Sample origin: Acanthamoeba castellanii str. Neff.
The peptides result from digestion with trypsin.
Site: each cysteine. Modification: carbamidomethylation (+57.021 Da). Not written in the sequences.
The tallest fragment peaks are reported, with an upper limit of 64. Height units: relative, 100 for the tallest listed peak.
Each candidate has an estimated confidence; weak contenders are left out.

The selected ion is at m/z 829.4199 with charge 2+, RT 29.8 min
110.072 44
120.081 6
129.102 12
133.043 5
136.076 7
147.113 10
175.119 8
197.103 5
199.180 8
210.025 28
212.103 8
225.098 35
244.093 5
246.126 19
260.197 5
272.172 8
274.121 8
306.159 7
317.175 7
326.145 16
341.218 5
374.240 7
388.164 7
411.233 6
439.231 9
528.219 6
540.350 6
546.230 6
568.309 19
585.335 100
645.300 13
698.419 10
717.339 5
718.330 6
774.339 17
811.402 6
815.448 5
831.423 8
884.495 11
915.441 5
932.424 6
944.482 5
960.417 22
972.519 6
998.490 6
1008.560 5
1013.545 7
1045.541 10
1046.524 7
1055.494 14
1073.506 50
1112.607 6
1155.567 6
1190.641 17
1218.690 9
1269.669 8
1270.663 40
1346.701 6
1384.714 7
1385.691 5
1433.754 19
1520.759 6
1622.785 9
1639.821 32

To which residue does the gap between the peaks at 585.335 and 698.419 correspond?
Observed 113.084, residue mass 113.084, matched to leucine or isoleucine (L/I).

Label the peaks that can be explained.
147.113 [y1] | 260.197 [y2] | 374.240 [y3] | 585.335 [y5] | 698.419 [y6] | 884.495 [y7] | 1013.545 [y8] | 1112.607 [y9] | 1346.701 [y11] | 1433.754 [y12] | 1520.759 [y13] | 225.098 [b2] | 546.230 [b5] | 645.300 [b6] | 774.339 [b7] | 960.417 [b8] | 1073.506 [b9] | 129.102 [y1-H2O] | 568.309 [y5-NH3] | 528.219 [b5-H2O] | 1055.494 [b9-H2O] | 197.103 [a2] | 932.424 [a8] | 212.103 [internal PN] | 326.145 [internal PNN] | 439.231 [internal IPNN] | 110.072 [imm. H] | 120.081 [imm. F]

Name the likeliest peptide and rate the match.
HSSSFVEWIPNNIK (0.99)

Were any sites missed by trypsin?
No, none.